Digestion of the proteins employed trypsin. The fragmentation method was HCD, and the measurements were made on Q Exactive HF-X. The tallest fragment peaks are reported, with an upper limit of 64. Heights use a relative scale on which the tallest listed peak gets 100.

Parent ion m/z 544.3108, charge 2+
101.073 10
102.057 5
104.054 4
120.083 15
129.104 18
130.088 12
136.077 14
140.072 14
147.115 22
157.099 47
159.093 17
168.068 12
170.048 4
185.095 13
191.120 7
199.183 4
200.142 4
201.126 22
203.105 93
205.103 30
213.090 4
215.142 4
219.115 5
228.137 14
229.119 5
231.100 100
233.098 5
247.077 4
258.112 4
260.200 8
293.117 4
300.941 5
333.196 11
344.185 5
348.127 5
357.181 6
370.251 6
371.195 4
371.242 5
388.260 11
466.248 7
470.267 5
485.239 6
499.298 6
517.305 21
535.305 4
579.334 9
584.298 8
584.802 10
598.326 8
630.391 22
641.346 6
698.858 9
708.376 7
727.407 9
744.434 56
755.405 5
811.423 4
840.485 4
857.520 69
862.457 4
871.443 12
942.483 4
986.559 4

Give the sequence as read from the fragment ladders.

Precursor at m/z 544.3108 and 2+, hence neutral mass 1086.607 Da.

y series | from C-terminus | start H2O + H+ (19.018):
y1 147.115: +128.097 = K
y2 260.200: +113.085 = L/I
y3 388.260: +128.060 = Q
y4 517.305: +129.045 = E
y5 630.391: +113.086 = L/I
y6 744.434: +114.043 = N
y7 857.520: +113.086 = L/I
y8 986.559: +129.039 = E
MH+ minus the last y ion: 101.06 = T

Stepping through the b ions from the N-terminus, beginning from a proton (1.007):
b2 231.100: +230.093 = a gap that could be E + T, or M + V
b3 344.185: +113.085 = L/I

The assignment is TEINLEQLK, and calculation gives its mass as 1086.592 Da. The mass differences alone cannot distinguish L from I.

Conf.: 99%
Annotated peaks:
101.07  imm. Q
102.06  imm. E
129.10  y1-H2O
130.09  y1-NH3
147.12  y1
200.14  internal-IN-CO
203.11  a2
213.09  b2-H2O
228.14  internal-IN
231.10  b2
258.11  internal-EQ
260.20  y2
344.19  b3
357.18  internal-EIN
370.25  y3-H2O
371.20  internal-LEQ
388.26  y3
470.27  internal-EINL
485.24  internal-NLEQ
499.30  y4-H2O
517.31  y4
535.31  prec-H2O(2+)
630.39  y5
727.41  y6-NH3
744.43  y6
840.49  y7-NH3
857.52  y7
986.56  y8